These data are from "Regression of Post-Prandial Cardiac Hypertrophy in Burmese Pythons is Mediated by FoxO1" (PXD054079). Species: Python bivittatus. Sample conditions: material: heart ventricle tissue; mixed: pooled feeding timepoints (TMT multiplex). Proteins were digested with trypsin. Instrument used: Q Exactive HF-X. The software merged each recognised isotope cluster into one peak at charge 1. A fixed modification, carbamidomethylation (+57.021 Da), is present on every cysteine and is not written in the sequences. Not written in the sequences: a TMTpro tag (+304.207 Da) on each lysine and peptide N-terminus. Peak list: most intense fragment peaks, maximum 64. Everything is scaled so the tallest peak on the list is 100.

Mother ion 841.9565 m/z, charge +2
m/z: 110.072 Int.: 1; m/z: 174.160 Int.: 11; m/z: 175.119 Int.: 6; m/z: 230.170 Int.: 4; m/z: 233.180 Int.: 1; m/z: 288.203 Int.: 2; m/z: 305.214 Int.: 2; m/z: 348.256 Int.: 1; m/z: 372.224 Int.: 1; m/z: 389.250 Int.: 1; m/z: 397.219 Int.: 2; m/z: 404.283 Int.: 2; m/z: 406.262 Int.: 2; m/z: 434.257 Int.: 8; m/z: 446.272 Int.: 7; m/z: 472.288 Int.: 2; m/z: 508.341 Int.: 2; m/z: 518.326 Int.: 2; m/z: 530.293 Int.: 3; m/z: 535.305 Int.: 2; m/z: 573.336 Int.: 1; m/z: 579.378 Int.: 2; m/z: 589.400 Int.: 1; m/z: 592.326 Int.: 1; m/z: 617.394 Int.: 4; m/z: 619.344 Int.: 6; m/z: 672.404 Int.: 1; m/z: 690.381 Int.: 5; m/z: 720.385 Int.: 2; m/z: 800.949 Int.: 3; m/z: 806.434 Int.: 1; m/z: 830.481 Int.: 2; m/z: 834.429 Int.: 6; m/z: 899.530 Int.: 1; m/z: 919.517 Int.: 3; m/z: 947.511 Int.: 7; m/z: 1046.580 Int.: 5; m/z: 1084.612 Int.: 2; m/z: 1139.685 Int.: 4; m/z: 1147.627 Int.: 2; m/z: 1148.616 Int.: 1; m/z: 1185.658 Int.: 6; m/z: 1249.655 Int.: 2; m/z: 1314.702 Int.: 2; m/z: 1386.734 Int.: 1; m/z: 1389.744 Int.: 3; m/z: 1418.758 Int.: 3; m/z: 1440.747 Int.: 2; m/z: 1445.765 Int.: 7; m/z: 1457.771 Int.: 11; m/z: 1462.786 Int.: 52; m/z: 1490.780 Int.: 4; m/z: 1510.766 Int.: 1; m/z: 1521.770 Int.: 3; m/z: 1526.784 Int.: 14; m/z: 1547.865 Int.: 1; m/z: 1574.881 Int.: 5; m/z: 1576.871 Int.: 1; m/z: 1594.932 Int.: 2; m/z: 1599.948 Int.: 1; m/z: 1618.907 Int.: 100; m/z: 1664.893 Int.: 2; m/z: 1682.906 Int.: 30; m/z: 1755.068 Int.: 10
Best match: ETGQNLVTM(ox)TLR (90%)
Formula: C64[13C]7H124N18[15N]2O24S
Share of listed intensity explained: 27%
Bonds covered: 11 of 11
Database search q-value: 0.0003
Protein: Complement C3 (C3, A0A9F2KVZ1)
Location: 501-512
Precursor neutral mass: 1681.898 Da
Peak labels: 175.119 y(1), 288.203 y(2), 305.214 intact tag, 372.224 y(3)-17, 389.250 y(3), 406.262 a(1), 434.257 b(1), 472.288 y(4)-64, 535.305 b(2), 573.336 y(5)-64, 592.326 b(3), 672.404 y(6)-64, 720.385 b(4), 806.434 a(5), 834.429 b(5), 899.530 y(8)-64, 919.517 a(6), 947.511 b(6), 1046.580 b(7), 1084.612 y(10)-64, 1147.627 b(8), 1148.616 y(10), 1185.658 y(11)-64, 1249.655 y(11), 1490.780 b(11)-18, 1682.906 parent